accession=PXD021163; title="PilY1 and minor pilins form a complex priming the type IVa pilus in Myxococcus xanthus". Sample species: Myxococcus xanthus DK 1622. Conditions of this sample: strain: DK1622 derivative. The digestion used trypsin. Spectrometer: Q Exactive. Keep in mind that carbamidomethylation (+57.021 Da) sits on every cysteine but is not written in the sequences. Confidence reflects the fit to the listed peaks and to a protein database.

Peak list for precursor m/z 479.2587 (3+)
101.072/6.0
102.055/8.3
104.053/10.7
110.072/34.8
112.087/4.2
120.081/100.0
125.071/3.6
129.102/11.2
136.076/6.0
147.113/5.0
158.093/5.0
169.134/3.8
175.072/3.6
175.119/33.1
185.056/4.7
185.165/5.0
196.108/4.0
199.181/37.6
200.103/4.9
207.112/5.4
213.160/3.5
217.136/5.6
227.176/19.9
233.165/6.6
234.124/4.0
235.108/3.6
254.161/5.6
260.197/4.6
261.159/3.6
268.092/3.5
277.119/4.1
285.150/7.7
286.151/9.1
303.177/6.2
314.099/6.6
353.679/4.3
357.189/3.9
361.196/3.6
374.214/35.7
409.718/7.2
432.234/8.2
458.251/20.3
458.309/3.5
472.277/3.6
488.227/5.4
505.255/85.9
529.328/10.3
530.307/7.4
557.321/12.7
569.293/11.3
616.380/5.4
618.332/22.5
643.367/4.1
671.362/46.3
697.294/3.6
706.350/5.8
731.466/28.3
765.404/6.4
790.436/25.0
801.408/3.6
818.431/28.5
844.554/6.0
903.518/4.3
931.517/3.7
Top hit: RPFGVNFLMAQR
Probability: 0.99
Molecular formula: C65H102N20O15S
Monoisotopic mass: 1434.7554 Da
Matched intensity: 62%
Bonds covered: 9 of 11
Source protein: Oxidoreductase, 2-nitropropane dioxygenase family (MXAN_0483, Q1DF20)
Taxon: Myxococcus xanthus
Labelled peaks: 175.119: y1; 303.177: y2; 374.214: y3; 505.255: y4; 765.404: y6; 254.161: b2; 458.251: b4; 557.321: b5; 671.362: b6; 818.431: b7; 409.718: b7++; 931.517: b8; 158.093: y1-NH3; 286.151: y2-NH3; 357.189: y3-NH3; 488.227: y4-NH3; 801.408: b7-NH3; 529.328: a5; 643.367: a6; 790.436: a7; 903.518: a8; 200.103: internal AQ; 233.165: internal FL-CO; 261.159: internal FL; 101.072: imm. Q; 104.053: imm. M; 112.087: imm. R-NH3; 120.081: imm. F